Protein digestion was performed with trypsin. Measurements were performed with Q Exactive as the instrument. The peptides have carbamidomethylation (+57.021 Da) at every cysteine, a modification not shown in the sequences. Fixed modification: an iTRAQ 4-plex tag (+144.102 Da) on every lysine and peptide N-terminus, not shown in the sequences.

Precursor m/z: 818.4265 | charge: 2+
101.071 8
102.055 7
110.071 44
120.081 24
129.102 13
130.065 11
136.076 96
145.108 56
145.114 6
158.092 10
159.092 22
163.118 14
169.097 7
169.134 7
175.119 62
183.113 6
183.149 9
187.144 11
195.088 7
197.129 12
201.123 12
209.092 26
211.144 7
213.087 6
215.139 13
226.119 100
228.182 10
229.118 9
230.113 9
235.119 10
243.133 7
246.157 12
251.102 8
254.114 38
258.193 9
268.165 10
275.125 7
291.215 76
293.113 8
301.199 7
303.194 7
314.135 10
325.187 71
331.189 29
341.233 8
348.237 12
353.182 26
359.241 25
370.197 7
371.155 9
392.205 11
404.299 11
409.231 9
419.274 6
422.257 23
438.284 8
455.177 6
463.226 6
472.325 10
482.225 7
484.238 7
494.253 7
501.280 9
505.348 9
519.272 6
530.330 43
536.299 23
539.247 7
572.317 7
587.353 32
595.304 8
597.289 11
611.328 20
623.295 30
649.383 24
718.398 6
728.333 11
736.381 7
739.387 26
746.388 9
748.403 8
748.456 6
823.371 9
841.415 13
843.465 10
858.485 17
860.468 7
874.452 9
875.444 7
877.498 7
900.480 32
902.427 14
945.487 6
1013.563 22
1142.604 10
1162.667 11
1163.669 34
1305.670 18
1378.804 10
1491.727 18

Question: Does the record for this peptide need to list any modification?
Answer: No modifications to list.

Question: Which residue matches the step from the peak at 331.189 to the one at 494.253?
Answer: The step is 163.064; tyrosine (Y) has residue mass 163.063 and matches it.

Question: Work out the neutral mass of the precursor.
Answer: Neutral mass = 2 × (m/z − 1.00728) = 1634.838 Da.

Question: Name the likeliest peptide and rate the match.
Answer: WYEIGPTDLLER, probability 99%

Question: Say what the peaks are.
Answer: 102.055: imm(E) | 136.076: imm(Y) | 145.108: cleaved tag | 158.092: y1-NH3 | 159.092: imm(W) | 175.119: y1 | 268.165: internal IGP | 303.194: a1 | 314.135: internal PTD | 331.189: b1 | 371.155: internal GPTD | 494.253: b2 | 530.330: y4 | 595.304: a3 | 623.295: b3 | 736.381: b4 | 843.465: y7 | 900.480: y8 | 1013.563: y9 | 1142.604: y10 | 1305.670: y11

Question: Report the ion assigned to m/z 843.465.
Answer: m/z 843.465, ion y7, the last 7 residues (PTDLLER), charge 1+.

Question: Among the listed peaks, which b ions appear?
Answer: b1, b2, b3 and b4.